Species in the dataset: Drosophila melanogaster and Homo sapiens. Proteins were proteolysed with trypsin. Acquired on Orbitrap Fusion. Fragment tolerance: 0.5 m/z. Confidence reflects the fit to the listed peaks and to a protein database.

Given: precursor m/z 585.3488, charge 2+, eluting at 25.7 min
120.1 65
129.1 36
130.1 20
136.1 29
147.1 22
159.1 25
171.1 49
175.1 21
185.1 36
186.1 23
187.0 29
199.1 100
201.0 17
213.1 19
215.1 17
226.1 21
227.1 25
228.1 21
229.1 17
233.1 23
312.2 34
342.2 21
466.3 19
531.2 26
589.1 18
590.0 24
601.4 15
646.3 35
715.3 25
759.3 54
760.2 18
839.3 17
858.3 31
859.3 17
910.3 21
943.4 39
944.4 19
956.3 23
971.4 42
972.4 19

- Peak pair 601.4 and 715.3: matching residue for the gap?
  For a gap of 113.9, the match is asparagine (N), with residue mass 114.0.

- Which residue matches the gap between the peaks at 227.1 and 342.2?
  Subtraction gives 115.1, which matches the residue mass of aspartate (D) (115.0).

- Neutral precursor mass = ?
  The m/z less the proton mass (1.00728), all multiplied by 2, is 1168.683 Da.

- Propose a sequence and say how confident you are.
  LIDLNLNNIK
Assignment confidence: good, 95%

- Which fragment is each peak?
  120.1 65 unknown
129.1 36 y1-H2O
130.1 20 unknown
136.1 29 unknown
147.1 22 y1
159.1 25 unknown
171.1 49 unknown
175.1 21 unknown
185.1 36 unknown
186.1 23 unknown
187.0 29 unknown
199.1 100 a2
201.0 17 unknown
213.1 19 unknown
215.1 17 unknown
226.1 21 unknown
227.1 25 b2
228.1 21 unknown
229.1 17 unknown
233.1 23 unknown
312.2 34 unknown
342.2 21 b3
466.3 19 unknown
531.2 26 unknown
589.1 18 unknown
590.0 24 unknown
601.4 15 y5
646.3 35 unknown
715.3 25 y6
759.3 54 unknown
760.2 18 unknown
839.3 17 unknown
858.3 31 unknown
859.3 17 unknown
910.3 21 b8
943.4 39 y8
944.4 19 y8 iso1
956.3 23 unknown
971.4 42 unknown
972.4 19 unknown

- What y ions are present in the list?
  y1, y5, y6 and y8.